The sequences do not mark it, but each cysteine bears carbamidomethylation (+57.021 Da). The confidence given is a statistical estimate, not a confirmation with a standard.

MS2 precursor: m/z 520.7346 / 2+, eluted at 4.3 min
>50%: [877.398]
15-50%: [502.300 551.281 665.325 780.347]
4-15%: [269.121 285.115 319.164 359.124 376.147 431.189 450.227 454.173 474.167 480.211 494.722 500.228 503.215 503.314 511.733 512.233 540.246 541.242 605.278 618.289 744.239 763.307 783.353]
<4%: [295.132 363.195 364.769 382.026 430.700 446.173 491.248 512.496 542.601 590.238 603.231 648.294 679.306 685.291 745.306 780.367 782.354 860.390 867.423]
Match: YPDNTSTSR (confident, 99%)
Mods: none
Chemical formula: C42H65N13O18
Theoretical neutral mass: 1039.4571 Da
Matched intensity: 53%
Bonds covered: 6 of 8
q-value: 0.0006
Order not shown by the fragments: T7-R9
Assigned peaks:
mz,ion
363.195,y3
376.147,b3
450.227,y4
511.733,p-H2O 2+
512.233,p-NH3 2+
551.281,y5
648.294,y6-NH3
665.325,y6
763.307,y7-NH3
780.347,y7
860.390,y8-NH3
877.398,y8

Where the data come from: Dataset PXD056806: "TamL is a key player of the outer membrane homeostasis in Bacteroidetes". Origin (species): Flavobacterium johnsoniae. The sample: medium: CYE medium. The proteins had been digested by trypsin. Acquisition instrument: timsTOF Pro.